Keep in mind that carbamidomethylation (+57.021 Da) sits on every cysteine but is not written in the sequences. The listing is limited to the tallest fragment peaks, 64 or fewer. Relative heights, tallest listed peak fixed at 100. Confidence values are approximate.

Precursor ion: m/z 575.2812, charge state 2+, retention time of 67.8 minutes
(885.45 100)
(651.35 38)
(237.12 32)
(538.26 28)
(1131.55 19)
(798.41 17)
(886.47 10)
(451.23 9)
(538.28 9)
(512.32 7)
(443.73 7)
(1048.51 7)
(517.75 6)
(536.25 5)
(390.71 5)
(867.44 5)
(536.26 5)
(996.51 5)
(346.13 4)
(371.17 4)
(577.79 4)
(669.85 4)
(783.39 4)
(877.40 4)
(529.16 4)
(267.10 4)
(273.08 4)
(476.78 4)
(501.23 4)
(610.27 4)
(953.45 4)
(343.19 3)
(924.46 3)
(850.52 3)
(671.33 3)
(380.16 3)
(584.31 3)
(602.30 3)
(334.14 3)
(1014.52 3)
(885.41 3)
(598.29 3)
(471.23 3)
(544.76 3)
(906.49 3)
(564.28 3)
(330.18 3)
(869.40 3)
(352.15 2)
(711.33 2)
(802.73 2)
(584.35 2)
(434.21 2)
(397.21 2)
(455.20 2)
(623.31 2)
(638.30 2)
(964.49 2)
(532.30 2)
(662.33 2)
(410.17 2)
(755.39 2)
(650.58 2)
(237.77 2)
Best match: TYSFLSFER (prob. 99%)
Formula: C54H76N12O16 | Precursor error: -2.1 ppm | Intensity explained: 55% | Backbone bonds with an ion: 6 of 8 | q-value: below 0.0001 | Neutral mass: 1148.548 Da
Peak annotations: 885.45 -> y7, 651.35 -> y5, 237.12 -> a2, 538.26 -> y4, 798.41 -> y6, 451.23 -> y3, 1048.51 -> y8, 390.71 -> y6-18^2, 867.44 -> y7-18, 334.14 -> b3-18, 352.15 -> b3, 434.21 -> y3-17

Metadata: The sample material stems from Flavobacterium johnsoniae. Recorded for this sample: medium: CYE medium. Enzymatic digestion was performed using trypsin. MS instrument: timsTOF Pro.